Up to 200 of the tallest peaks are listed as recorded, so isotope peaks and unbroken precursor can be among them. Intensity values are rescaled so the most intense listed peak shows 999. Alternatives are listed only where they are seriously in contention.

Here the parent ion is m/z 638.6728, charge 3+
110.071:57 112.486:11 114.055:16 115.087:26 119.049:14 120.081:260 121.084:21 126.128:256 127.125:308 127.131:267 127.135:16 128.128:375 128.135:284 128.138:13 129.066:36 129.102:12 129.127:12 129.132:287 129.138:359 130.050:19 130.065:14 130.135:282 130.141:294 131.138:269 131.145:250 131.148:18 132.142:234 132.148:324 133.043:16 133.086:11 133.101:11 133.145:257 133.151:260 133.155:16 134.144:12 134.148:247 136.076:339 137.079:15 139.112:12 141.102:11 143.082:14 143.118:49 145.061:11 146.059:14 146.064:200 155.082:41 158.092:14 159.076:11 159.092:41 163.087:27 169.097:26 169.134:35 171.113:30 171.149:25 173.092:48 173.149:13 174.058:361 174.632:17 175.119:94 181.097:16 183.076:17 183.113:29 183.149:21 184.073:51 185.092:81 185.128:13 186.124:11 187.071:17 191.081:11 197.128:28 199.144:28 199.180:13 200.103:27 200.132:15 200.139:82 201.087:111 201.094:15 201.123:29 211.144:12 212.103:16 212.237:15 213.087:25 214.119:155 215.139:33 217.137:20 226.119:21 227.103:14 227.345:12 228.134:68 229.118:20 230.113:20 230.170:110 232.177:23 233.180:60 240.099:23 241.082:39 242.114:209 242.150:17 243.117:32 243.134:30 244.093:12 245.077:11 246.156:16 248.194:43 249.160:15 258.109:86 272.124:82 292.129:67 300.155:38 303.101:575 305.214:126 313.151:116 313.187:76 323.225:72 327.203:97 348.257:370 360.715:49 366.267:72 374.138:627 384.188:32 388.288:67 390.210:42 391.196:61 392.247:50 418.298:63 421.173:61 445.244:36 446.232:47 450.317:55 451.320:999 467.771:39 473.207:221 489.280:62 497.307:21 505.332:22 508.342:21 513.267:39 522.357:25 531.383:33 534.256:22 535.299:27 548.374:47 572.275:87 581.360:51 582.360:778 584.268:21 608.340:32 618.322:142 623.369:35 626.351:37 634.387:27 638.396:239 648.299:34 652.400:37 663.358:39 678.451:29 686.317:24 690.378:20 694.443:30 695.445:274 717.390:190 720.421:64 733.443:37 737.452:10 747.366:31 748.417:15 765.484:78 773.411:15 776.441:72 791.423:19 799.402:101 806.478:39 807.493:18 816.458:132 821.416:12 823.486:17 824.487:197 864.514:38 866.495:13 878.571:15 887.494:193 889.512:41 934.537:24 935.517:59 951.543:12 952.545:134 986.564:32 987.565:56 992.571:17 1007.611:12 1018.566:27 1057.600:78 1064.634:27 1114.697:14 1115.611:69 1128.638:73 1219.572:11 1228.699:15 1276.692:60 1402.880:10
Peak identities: tag reporter at 126.128; tag reporter at 127.125; tag reporter at 127.131; tag reporter at 127.135; tag reporter at 128.128; tag reporter at 128.135; tag reporter at 128.138; tag reporter at 129.127; tag reporter at 129.132; tag reporter at 129.138; tag reporter at 130.135; tag reporter at 130.141; tag reporter at 131.138; tag reporter at 131.145; tag reporter at 131.148; tag reporter at 132.142; tag reporter at 132.148; tag reporter at 133.145; tag reporter at 133.151; tag reporter at 133.155; tag reporter at 134.144; tag reporter at 134.148; imm Y at 136.076; imm Y isotope at 137.079; int AV-CO at 143.118; a1 at 146.064; int AV at 171.113; int VV-CO at 171.149; int EA-CO at 173.092; b1 at 174.058; int EA-H2O at 183.076; int VN-CO at 186.124; int VV at 199.144; int NL-CO at 200.139; int EA at 201.087; int VN at 214.119; int EL-CO at 215.139; int NL at 228.134; int QE-CO at 230.113; int QE-H2O at 240.099; int EL at 243.134; int QE at 258.109; int YQ at 292.129; int EAV at 300.155; b2 at 303.101; whole tag at 305.214; int VVN at 313.187; int VNL at 327.203; b3 at 374.138; int NLY at 391.196; int YQE at 421.173; y1 at 451.320; y5-H2O^2 at 467.771; b4 at 473.207; int LYQE at 534.256; b5 at 572.275; y2 at 582.360; y8-NH3^2 at 663.358; b6 at 686.317; y3 at 695.445; b7 at 799.402; y4-H2O at 806.478; y4 at 824.487; y5-H2O at 934.537; y5-NH3 at 935.517; y5 at 952.545; y6 at 1115.611; b10 at 1219.572; y7 at 1228.699
Top hit: [+42.0106]-MEAVVNLYQELMK[+304.2071]
Estimated probability: 99%
Lower-ranked matches: n/a
Formula: C79[13C]7H141N17[15N]2O25S2
Calculated monoisotopic mass: 1912.9963 Da
Intensity explained: 67%
Bond coverage: 12 of 12
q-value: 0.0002
Organism: Rattus norvegicus
Observed mass: 1912.997 Da
Order not fixed by the main ion series: none

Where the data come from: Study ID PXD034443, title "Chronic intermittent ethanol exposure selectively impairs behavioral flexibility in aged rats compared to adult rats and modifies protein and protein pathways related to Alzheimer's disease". The biological material was derived from Rattus norvegicus. Recorded for this sample: material: hippocampus; time: young adult (8 weeks old at start); tmt mix: ethanol gavage and water gavage rats; fraction: 8. Digestion was done with trypsin. The instrument in this experiment was Q Exactive HF.